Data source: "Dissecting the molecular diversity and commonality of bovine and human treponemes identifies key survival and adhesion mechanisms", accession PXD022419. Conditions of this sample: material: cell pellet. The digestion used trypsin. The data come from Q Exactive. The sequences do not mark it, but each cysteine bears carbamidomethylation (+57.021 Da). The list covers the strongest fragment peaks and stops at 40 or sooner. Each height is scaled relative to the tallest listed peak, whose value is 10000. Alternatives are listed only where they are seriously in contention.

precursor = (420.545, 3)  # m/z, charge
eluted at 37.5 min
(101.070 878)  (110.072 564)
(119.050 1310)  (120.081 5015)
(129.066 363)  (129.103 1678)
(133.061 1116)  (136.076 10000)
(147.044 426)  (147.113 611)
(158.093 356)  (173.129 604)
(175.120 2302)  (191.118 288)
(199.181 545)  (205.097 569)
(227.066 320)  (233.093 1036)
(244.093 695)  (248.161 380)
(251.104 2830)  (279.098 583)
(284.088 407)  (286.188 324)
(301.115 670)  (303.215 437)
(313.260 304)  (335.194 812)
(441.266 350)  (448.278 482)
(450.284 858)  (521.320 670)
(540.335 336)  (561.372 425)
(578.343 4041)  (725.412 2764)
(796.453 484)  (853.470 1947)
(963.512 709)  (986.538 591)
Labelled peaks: 175.12 y1 +R; 303.22 y2 +K; 450.28 y3 +F; 521.32 y4 +A; 578.34 y5 +G; 725.41 y6 +F; 796.45 y7 +A; 853.47 y8 +G; 279.10 b2 +YD; 158.09 y1-NH3; 286.19 y2-NH3; 251.10 a2; 129.07 internal GA; 205.10 internal FG; 244.09 internal DQ; 301.12 internal DQG; 120.08 imm(F); 136.08 imm(Y)
Putative IDs:
1. YDQGAFGAFKR	99%
Modifications: none
Calculated mass: 1258.6095 Da
Share of listed intensity explained: 71%
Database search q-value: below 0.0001
Observed mass: 1258.613 Da
Order not shown by the fragments: Y1-D2